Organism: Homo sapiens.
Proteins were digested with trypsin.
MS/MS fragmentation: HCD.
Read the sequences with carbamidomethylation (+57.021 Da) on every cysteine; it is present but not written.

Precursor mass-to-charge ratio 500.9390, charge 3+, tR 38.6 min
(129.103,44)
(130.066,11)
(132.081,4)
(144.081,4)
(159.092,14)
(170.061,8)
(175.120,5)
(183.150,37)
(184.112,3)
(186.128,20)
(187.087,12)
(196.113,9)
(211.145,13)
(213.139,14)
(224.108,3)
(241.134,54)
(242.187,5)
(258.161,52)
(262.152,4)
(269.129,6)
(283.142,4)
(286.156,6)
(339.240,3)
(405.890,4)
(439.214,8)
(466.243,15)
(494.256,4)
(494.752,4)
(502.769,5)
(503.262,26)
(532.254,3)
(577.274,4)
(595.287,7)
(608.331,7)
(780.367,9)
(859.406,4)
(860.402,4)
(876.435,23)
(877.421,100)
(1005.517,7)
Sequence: WVPIKPGQQ[Deamidated]GFSR (confidence 98%)
Monoisotopic mass: 1499.7885 Da; Explained intensity: 61%; Backbone bonds with an ion: 8 of 12; From protein: Ena/VASP-like protein (EVL, Q9UI08); Order not shown by the fragments: W1-V2, P3-I4, G7-Q8, G10-F11
Ions assigned:
  877.421 y8
  258.161 a2
  183.150 internal-PI-CO
  503.262 y9²⁺
  466.243 y4
  159.092 Imm-W
  211.145 internal-PI
  780.367 y7
  439.214 y8²⁺
  1005.517 y9
  608.331 y11²⁺
  595.287 y5
  286.156 b2
  242.187 internal-IK
  175.120 y1
  577.274 y5-H2O
  860.402 y8-NH3
  859.406 y8-H2O
  283.142 internal-PGQ
  405.890 y11³⁺
  494.752 y9-NH3²⁺
  262.152 y2
  494.256 y9-H2O²⁺
  339.240 internal-PIK